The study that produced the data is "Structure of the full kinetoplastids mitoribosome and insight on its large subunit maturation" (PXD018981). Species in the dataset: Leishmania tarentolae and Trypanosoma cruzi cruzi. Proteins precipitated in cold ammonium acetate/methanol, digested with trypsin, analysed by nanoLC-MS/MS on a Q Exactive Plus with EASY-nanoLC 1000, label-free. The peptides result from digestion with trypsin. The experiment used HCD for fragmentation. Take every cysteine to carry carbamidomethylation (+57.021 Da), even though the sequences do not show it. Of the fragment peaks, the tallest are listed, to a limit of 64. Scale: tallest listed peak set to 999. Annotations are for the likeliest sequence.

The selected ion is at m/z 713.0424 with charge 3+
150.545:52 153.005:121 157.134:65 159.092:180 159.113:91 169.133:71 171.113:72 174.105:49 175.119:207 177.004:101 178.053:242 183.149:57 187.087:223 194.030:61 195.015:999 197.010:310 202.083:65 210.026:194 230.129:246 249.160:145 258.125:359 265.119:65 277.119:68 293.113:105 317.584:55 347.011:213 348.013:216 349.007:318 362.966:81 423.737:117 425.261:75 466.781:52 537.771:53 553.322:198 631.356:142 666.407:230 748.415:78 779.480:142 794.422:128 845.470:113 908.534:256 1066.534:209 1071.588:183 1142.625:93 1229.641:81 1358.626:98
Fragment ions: 175.119 (y1), 425.261 (y3), 553.322 (y4), 631.356 (b5), 666.407 (y5), 779.480 (y6), 794.422 (b6), 908.534 (y7), 1066.534 (b9), 1071.588 (y8), 1142.625 (y9), 1229.641 (y10), 1358.626 (b11)
Candidate sequences: {"RIPTYYNSAYELIQLHR": "99%"}
Precursor mass error: -2.9 ppm
Cleavages seen: 11 of 16
Neutral mass: 2136.105 Da
Residues the ladder does not order: R1-Y5, L15-H16